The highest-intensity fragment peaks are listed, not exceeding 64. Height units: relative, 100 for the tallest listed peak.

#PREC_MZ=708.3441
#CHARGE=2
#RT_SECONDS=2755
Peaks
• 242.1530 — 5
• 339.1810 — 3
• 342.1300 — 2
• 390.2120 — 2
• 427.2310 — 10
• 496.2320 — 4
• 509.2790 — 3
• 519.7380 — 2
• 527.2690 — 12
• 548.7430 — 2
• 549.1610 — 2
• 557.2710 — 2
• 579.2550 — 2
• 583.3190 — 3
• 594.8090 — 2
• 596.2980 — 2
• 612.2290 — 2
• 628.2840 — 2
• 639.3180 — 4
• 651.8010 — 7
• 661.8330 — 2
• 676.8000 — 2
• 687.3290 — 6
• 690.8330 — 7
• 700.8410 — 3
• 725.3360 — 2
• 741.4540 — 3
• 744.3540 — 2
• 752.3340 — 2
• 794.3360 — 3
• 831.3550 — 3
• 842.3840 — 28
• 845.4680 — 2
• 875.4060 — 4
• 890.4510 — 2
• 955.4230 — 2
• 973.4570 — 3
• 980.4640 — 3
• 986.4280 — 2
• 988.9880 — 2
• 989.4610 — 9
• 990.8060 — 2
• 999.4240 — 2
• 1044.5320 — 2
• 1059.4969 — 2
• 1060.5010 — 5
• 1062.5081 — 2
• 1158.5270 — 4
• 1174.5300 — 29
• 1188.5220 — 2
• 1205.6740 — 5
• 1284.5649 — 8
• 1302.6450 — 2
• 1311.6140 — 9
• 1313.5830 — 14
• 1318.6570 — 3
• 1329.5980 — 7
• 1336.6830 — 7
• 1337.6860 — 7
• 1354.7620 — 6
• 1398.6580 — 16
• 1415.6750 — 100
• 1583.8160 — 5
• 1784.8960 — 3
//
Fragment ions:
m/z 242.1530: b2
m/z 390.2120: y4
m/z 427.2310: b4
m/z 527.2690: y5
m/z 557.2710: b5-NH3
m/z 579.2550: y10-NH3++
m/z 651.8010: y11++
m/z 842.3840: y7
m/z 989.4610: y8
m/z 1060.5010: y9
m/z 1174.5300: y10
m/z 1284.5649: y11-H2O
Interpretation: LQNAFWEHGASR - 99%
PTMs: none; Chemical formula: C63H90N20O18; Precursor error: -0.4 ppm; Explained intensity: 29%; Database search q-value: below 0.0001; Protein match: RelA-associated inhibitor (PPP1R13L, Q8WUF5); Protein positions: 378-389; Measured neutral mass: 1414.674 Da

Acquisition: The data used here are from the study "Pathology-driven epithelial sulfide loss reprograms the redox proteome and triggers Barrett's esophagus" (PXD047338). Source organism: Homo sapiens. The study examines protein persulfidation and total proteome changes in esophageal epithelium across healthy squamous, reflux-exposed (GERD) and metaplastic (Barrett's esophagus) tissue from patients. Experimental models altering hydrogen sulfide levels are also used. The sample: material: esophageal biopsy. Enzymatic digestion was performed using trypsin. Spectra were acquired on timsTOF Pro 2.